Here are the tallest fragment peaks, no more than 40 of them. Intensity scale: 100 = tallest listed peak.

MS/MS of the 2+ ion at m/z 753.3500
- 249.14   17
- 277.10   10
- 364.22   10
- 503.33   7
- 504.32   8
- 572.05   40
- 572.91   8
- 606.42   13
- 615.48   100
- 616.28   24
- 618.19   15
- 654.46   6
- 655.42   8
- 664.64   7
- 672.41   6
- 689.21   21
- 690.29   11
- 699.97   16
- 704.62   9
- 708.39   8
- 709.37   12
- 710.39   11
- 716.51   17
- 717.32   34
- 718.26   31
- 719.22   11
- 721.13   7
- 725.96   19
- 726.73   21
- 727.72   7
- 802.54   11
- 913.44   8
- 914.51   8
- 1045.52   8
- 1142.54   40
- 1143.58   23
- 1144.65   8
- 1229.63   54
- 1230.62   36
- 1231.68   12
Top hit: YISPDQLADLY(+79.97)K
Estimated confidence: very high, 99%
Mods: phosphorylation on Y11
Theoretical neutral mass: 1504.6851 Da
Mass error: +0.2 ppm
Matched intensity: 59%
Backbone bonds with an ion: 7 of 11
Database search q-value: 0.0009
Neutral mass: 1504.685 Da
Annotation: 503.33 is y3 | 618.19 is y4 | 689.21 is y5 | 802.54 is y6 | 1045.52 is y8 | 1142.54 is y9 | 572.05 is y9++ | 1229.63 is y10 | 615.48 is y10++ | 277.10 is b2 | 364.22 is b3 | 913.44 is y7-NH3 | 606.42 is y10-H2O++ | 249.14 is a2 | 690.29 is y5 isotope | 1143.58 is y9 isotope | 1230.62 is y10 isotope

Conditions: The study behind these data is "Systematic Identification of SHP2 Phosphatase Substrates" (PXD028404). Derived from Homo sapiens. The study identifies direct substrates of the tyrosine phosphatase SHP2 (PTPN11) by combining three phosphoproteomic experiments in SHP2-knockout HEK293 cells re-expressing wild-type or substrate-trapping (C459S/D425A) SHP2 after EGF stimulation. The experiments are pull-down of the trapping mutant complex, global phosphotyrosine profiling, and an in vitro dephosphorylation assay of vanadate-released trapped substrates. DOK1 pull-downs were used for validation. Conditions of this sample: strain: HEK293 SHP2 knockout; material: cells; genotype: SHP2 C459S/D425A substrate-trapping mutant; treatment: EGF; extract: global, PT66 phosphotyrosine antibody and PolyMAC enrichment. Digestion of the proteins employed trypsin. Run on LTQ Orbitrap Velos, fragmented with CID. Fragment tolerance: 0.5 m/z.